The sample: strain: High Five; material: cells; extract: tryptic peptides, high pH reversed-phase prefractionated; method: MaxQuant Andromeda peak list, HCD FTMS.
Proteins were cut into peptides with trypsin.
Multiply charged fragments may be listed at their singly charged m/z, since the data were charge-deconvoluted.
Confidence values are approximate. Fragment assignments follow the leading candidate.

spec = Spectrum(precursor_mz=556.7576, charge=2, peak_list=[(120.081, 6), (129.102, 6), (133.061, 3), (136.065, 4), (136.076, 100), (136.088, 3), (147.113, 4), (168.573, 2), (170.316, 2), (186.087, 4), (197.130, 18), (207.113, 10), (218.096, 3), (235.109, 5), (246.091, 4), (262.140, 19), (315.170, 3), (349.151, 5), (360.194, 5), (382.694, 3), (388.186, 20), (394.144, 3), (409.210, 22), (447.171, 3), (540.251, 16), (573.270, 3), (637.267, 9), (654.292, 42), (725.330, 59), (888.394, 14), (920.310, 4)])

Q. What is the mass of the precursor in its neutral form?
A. 1111.501 Da, found by subtracting 1.00728 from the m/z and multiplying the difference by 2.

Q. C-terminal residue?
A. It is lysine (K).

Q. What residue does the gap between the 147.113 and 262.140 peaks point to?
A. Observed difference: 115.027. Matching residue: aspartate (D). Residue mass: 115.027.

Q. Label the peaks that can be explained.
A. y1 (147.113), y2 (262.140), y3 (409.210), y4 (540.251), y5 (654.292), y6 (725.330), y7 (888.394), b3 (388.186), b5 (573.270), y1-H2O (129.102), y5-NH3 (637.267), b2-H2O (207.113), a2 (197.130), a3 (360.194), AN internal (186.087), NM-CO internal (218.096), YA internal (235.109), NM internal (246.091), YAN internal (349.151), MFD internal (394.144), immonium F (120.081), immonium Y (136.076)

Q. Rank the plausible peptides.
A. [Gln->pyro-Glu]-QLYANMFDK
Estimated probability: 99%

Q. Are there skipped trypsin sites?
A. It has none.

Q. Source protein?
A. peptidylprolyl isomerase (LOC113493388, A0A7E5VFS7, Trichoplusia ni), residues 405 to 413.

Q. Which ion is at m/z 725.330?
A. mz=725.330; ion=y6; description=the last 6 residues (ANMFDK), charge 1+

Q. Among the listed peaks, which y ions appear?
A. y1, y2, y3, y4, y5, y6 and y7.